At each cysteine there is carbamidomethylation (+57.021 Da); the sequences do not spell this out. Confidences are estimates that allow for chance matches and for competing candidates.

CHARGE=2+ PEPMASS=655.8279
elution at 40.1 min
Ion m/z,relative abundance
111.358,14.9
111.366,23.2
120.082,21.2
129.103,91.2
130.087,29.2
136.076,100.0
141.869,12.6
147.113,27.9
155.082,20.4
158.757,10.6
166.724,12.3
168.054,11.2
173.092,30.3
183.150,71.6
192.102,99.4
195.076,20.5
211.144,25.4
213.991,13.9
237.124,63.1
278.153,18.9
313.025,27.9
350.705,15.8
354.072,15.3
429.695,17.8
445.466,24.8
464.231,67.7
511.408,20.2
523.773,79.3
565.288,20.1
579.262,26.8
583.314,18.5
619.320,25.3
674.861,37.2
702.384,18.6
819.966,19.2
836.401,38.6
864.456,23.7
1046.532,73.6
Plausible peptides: {"YTPLKEN(+0.98)WMK": "99%"}
Chemical formula: C61H91N13O17S | Theoretical neutral mass: 1309.6377 Da | Precursor error: +2.7 ppm | Protein: RNA-binding protein PNO1 (PNO1, Q9NRX1) | Position in protein: 85-94 | Observed mass: 1309.641 Da | Stretches of unproven order: Y1-T2, P3-L4, K5-E6
Peak annotations: [(129.103, "y1-H2O"), (130.087, "y1-NH3"), (136.076, "imm(Y)"), (147.113, "y1"), (183.150, "internal-PL-CO"), (211.144, "internal-PL"), (237.124, "a2"), (278.153, "y2"), (464.231, "y3"), (523.773, "y8++"), (565.288, "y9-H2O++"), (579.262, "y4"), (836.401, "y6"), (1046.532, "y8")]

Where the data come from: Material from Homo sapiens was analysed. The peptides result from digestion with trypsin. Fragmentation = HCD.